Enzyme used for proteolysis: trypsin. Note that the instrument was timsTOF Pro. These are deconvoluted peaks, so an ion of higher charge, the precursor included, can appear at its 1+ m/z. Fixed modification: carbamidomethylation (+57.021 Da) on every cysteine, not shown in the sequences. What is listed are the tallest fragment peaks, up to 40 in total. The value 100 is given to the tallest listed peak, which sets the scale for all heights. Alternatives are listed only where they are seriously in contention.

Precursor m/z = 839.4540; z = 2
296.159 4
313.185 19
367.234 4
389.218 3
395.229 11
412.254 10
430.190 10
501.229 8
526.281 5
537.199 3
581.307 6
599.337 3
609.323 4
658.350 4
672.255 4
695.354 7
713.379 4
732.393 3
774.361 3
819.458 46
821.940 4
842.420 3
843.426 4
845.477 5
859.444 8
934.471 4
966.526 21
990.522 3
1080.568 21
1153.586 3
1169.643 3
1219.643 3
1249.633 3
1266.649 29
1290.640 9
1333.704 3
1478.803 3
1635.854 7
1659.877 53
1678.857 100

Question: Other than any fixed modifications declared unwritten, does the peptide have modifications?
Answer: No, there is none to report.

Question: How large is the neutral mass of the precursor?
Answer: First m/z − 1.00728, then × 2: 1676.893 Da.

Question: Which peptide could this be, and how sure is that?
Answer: QALVWNFPIDVTFK
Match probability: 0.99

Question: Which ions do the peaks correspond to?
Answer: 296.159 = b3-NH3, 313.185 = b3, 395.229 = y3, 412.254 = b4, 581.307 = b5-NH3, 609.323 = y5, 695.354 = b6-NH3, 819.458 = y7, 842.420 = b7-NH3, 859.444 = b7, 966.526 = y8, 1080.568 = y9, 1249.633 = y10-NH3, 1266.649 = y10, 1478.803 = y12

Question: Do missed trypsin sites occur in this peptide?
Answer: No missed sites.

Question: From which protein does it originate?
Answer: B9 domain-containing protein 1 (B9d1, Q9R1S0), residues 62 to 75.

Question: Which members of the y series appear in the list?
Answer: y3, y5, y7, y8, y9, y10 and y12.

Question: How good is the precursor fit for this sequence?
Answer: The theoretical value, m/z 839.4536, yields a relative error of +0.5 ppm.